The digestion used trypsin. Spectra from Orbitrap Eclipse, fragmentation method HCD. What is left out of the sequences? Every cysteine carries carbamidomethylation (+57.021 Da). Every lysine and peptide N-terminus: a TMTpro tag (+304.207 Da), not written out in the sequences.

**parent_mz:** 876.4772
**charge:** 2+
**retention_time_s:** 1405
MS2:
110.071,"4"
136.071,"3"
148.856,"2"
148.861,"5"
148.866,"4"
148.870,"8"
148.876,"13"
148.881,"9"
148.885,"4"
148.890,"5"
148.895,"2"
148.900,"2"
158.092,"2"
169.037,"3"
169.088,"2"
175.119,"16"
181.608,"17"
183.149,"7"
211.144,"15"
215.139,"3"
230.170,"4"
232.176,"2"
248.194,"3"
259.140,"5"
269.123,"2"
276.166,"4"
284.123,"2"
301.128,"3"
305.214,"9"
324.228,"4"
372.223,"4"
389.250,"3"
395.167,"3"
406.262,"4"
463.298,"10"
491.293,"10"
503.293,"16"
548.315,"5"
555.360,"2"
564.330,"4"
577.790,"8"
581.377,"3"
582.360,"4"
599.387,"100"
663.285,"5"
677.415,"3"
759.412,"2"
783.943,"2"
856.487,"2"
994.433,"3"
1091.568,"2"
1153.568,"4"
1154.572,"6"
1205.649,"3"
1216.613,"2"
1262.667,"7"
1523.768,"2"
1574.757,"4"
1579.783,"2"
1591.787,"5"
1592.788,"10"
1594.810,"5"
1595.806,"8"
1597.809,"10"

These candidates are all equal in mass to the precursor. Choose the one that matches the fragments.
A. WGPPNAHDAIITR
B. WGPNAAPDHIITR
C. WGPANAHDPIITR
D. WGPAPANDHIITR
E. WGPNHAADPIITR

E fits best. Ion matches (b and y): 5 for A, 6 for B, 7 for C, 5 for D and 9 for E.

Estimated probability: 0.99
Ion assignments: [(110.071, "imm(H)"), (158.092, "y1-NH3"), (175.119, "y1"), (183.149, "PI-CO internal"), (211.144, "PI internal"), (215.139, "IT internal"), (259.140, "y2-NH3"), (269.123, "GPN internal"), (276.166, "y2"), (284.123, "ADP internal"), (305.214, "intact tag"), (324.228, "PII internal"), (372.223, "y3-NH3"), (389.250, "y3"), (395.167, "HAAD internal"), (463.298, "a1"), (491.293, "b1"), (548.315, "b2"), (581.377, "y5-H2O"), (582.360, "y5-NH3"), (599.387, "y5"), (759.412, "b4"), (856.487, "y8"), (1153.568, "b8")]